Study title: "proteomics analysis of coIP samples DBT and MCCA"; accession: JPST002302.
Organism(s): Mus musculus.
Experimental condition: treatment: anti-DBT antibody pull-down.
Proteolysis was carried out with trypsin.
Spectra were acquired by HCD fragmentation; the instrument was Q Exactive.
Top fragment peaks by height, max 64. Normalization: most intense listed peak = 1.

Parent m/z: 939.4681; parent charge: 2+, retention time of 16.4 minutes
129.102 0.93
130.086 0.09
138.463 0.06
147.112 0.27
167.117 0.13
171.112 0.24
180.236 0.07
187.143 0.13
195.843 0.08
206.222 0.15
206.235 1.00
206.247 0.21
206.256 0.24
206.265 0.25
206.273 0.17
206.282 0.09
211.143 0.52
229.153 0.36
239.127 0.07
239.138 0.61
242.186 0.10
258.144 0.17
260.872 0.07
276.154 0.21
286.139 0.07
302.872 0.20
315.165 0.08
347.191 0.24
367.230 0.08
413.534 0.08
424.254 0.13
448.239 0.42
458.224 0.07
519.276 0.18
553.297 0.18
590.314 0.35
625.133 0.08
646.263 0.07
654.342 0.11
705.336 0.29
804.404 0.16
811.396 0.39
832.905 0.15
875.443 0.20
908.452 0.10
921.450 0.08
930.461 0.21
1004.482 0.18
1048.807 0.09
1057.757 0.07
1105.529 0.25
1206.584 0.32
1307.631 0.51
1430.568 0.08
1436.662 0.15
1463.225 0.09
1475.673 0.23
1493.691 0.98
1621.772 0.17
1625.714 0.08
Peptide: (ac)-TLKGETTTEAVDAATAEK, probability 98%
Modifications: acetylation on the N-terminus
Formula: C78H132N20O33
Monoisotopic mass: 1876.9266 Da
Share of listed intensity explained: 66%
Bond coverage: 16 of 17
From protein: Immunoglobulin G-binding protein G (spg, P06654)
Residues: 237-254
Residues whose order the peaks leave open: T1-L2
Explained peaks: y1-18 (129.102); y1-17 (130.086); y1 (147.112); AV internal (171.112); a2 (229.153); b2-18 (239.138); LK internal (242.186); y2-18 (258.144); y2 (276.154); AVD internal (286.139); KGE internal (315.165); y3 (347.191); b3-18 (367.230); b4-18 (424.254); y4 (448.239); y5 (519.276); b5-18 (553.297); y6 (590.314); b6-18 (654.342); y7 (705.336); y8 (804.404); y16^2 (811.396); y9 (875.443); p-18^2 (930.461); y10 (1004.482); y11 (1105.529); y12 (1206.584); y13 (1307.631); y14 (1436.662); y15-18 (1475.673); y15 (1493.691); y16 (1621.772)